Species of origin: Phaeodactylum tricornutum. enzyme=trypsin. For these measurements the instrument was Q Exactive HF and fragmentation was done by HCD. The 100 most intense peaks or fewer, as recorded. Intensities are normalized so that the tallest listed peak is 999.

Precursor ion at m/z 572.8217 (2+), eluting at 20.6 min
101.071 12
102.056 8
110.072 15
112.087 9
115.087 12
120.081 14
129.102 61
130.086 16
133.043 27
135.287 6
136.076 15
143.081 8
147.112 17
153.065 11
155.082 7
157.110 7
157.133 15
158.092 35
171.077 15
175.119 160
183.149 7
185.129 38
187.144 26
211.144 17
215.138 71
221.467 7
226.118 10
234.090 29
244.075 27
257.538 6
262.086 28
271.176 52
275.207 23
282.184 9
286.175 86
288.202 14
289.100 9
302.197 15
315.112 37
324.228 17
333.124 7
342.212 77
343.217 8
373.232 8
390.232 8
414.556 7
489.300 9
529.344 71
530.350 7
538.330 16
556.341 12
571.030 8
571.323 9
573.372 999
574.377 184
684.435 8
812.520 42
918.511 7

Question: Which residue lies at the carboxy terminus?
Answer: K, lysine.

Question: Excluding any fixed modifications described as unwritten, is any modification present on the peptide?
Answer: Yes. Modification entry: carbamidomethylation on C1.

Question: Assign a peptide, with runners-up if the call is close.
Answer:
  C(+57.02)TAPLLVDKK, probability 0.99

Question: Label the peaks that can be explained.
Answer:
* 129.102 = y1-H2O
* 130.086 = y1-NH3
* 133.043 = a1
* 147.112 = y1
* 234.090 = a2
* 244.075 = b2-H2O
* 262.086 = b2
* 275.207 = y2
* 315.112 = b3-H2O
* 324.228 = int PLL
* 333.124 = b3
* 390.232 = y3
* 489.300 = y4
* 812.520 = y7

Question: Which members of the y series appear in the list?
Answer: y1, y2, y3, y4 and y7.